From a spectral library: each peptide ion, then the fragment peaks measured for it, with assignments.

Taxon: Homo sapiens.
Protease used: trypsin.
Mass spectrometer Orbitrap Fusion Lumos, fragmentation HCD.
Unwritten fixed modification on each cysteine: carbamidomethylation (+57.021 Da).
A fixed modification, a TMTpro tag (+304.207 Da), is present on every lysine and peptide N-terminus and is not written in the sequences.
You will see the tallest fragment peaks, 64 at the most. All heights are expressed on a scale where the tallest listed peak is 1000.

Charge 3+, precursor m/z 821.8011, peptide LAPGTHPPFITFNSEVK
110.071  291 [immonium H]
120.081  80 [immonium F]
178.407  511
178.413  65
227.102  81
230.170  142
305.214  133 [intact tag]
323.225  132
338.719  219
342.181  139 [int(PPF)]
390.304  61 [a1]
418.299  285 [b1]
427.268  148
432.257  81 [b6-H2O^2+]
441.262  185 [b6^2+]
451.320  611 [y1]
455.264  125 [int(PPFI)]
471.267  137
481.204  63
489.336  562 [b2]
497.264  97
538.303  76
550.389  186 [y2]
552.368  98
554.286  183
568.283  410
579.379  68
597.852  109
611.849  149 [b9^2+]
624.826  113
643.411  81 [b4]
645.426  73
654.394  93
668.391  117 [b10^2+]
676.432  211
679.432  102 [y3]
696.353  91
709.910  99 [b11-H2O^2+]
715.431  141
726.447  123 [b5-H2O]
744.458  400 [b5]
766.463  216 [y4]
783.436  82
791.944  1000 [y11^2+]
853.522  240 [a6]
863.504  99 [b6-H2O]
880.506  223 [y5]
881.516  649 [b6]
941.526  339
957.508  60 [b15^2+]
988.030  60 [y15^2+]
1027.574  207 [y6]
1128.622  279 [y7]
1135.558  81
1151.653  112
1152.131  104
1154.134  68
1241.706  70 [y8]
1422.744  83
1426.757  65
1427.763  85
1428.764  87
1485.828  180 [y10]
1582.881  190 [y11]
Certainty: 0.99